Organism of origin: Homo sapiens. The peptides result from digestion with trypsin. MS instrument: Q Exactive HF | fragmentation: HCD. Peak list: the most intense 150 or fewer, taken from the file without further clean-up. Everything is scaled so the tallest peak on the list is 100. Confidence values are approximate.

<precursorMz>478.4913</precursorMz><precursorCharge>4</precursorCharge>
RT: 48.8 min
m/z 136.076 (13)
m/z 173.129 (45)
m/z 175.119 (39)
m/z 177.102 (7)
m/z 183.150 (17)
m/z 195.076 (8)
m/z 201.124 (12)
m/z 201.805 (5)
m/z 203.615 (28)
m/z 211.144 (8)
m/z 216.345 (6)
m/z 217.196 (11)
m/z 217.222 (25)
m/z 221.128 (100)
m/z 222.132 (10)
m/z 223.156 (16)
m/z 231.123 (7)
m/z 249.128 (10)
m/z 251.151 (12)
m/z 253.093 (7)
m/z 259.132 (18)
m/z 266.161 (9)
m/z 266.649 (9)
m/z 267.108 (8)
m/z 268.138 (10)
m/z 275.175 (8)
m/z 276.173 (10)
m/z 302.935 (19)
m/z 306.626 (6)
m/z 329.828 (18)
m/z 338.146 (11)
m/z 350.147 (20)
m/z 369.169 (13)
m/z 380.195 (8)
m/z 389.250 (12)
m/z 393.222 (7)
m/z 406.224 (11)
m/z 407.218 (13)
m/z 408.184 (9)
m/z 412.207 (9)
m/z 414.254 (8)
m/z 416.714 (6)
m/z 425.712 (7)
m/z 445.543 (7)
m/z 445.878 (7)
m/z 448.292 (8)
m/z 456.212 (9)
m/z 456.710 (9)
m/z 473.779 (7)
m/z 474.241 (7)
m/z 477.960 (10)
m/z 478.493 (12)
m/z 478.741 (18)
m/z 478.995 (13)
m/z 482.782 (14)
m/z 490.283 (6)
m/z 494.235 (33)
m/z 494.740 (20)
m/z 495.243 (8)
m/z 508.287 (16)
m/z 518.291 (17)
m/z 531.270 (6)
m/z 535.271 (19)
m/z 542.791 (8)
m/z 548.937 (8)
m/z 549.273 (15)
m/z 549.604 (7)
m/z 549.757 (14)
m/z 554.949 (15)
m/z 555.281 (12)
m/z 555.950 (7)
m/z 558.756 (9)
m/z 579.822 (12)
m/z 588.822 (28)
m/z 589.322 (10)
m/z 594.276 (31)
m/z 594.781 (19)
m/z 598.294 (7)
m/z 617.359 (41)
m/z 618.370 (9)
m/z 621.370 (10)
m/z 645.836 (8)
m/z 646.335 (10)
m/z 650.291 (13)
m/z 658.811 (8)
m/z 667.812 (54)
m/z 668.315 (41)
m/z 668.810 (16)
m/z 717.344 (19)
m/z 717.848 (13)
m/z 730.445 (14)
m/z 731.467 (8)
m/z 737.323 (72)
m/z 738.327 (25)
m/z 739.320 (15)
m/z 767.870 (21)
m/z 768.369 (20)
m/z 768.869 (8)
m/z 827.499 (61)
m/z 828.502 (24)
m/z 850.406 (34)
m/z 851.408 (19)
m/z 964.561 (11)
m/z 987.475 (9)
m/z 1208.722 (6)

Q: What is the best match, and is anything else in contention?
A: TFKTVFAEHISDECKR (confidence 0.99)

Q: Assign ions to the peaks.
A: {"175.119": "y1", "406.224": "y3", "203.615": "y3 2+", "535.271": "y4", "268.138": "y4 2+", "650.291": "y5", "737.323": "y6", "369.169": "y6 2+", "850.406": "y7", "425.712": "y7 2+", "987.475": "y8", "494.235": "y8 2+", "329.828": "y8 3+", "558.756": "y9 2+", "594.276": "y10 2+", "667.812": "y11 2+", "445.543": "y11 3+", "717.344": "y12 2+", "767.870": "y13 2+", "554.949": "y14 3+", "249.128": "b2", "531.270": "b9 2+", "259.132": "y4-H2O 2+", "549.757": "y9-H2O 2+", "658.811": "y11-H2O 2+", "231.123": "b4-NH3 2+", "221.128": "a2", "474.241": "parent-NH3 4+", "478.493": "parent 4+", "173.129": "int TV-CO", "201.124": "int TV", "223.156": "int HI-CO", "251.151": "int HI", "267.108": "int EH", "276.173": "int FK", "338.146": "int AEH", "380.195": "int EHI", "222.132": "a2 13C", "445.878": "y11 3+ 13C", "478.741": "parent 4+ 13C", "478.995": "parent 4+ 13C2", "494.740": "y8 2+ 13C", "495.243": "y8 2+ 13C2", "555.281": "y14 3+ 13C", "594.781": "y10 2+ 13C", "668.315": "y11 2+ 13C", "668.810": "y11 2+ 13C2", "717.848": "y12 2+ 13C", "738.327": "y6 13C", "768.369": "y13 2+ 13C", "768.869": "y13 2+ 13C2", "851.408": "y7 13C"}

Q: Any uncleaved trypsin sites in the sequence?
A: The sequence shows 2: after K3 and K15.

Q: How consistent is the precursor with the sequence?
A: Theoretical m/z 478.4912; mass error +0.2 ppm.

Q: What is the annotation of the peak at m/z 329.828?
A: It is y8 3+ at m/z 329.828: the last 8 residues (HISDECKR), charge 3+.

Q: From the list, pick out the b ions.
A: b2 and b9.